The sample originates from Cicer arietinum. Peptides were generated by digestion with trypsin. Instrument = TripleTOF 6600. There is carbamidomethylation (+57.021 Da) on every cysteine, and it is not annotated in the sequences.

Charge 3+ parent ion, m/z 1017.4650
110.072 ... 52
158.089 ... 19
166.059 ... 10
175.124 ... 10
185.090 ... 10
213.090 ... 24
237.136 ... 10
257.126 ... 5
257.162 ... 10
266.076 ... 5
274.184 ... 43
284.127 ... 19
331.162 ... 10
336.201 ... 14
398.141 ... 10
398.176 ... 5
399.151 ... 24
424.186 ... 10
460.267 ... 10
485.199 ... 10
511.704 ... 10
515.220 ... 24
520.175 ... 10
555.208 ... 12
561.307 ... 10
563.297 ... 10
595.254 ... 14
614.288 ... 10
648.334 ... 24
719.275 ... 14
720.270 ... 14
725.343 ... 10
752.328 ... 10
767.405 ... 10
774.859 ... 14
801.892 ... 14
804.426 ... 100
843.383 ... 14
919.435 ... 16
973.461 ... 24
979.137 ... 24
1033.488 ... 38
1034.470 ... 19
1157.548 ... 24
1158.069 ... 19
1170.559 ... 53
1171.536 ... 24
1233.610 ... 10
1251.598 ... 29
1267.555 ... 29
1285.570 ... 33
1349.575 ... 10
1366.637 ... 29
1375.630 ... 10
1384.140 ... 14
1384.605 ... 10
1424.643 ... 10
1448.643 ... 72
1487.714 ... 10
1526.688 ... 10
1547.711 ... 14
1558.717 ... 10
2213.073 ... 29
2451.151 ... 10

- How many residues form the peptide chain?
  Length: 28 residues.

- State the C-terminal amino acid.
  R (arginine).

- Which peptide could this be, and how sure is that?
  DPADNSHTTTQVVHVYDHNDGVSTGEVR
Conf.: 0.99
Also possible: -

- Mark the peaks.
  110.072: Imm-H, 185.090: a2, 213.090: b2, 237.136: int(VH), 257.162: y2-17, 274.184: y2, 284.127: b3, 331.162: int(TTQ), 336.201: int(VVH), 399.151: b4, 485.199: int(PADNS), 511.704: b10-18^2+, 561.307: y5, 648.334: y6, 719.275: b7-18, 720.270: b7-17, 801.892: b15^2+, 804.426: y8, 919.435: y9, 1033.488: y10, 1157.548: y21^2+, 1170.559: y11, 1267.555: b12, 1285.570: y12, 1349.575: b13-17, 1366.637: b13, 1375.630: y25-17^2+, 1384.140: y25^2+, 1448.643: y13, 1547.711: y14, 2213.073: y20, 2451.151: y22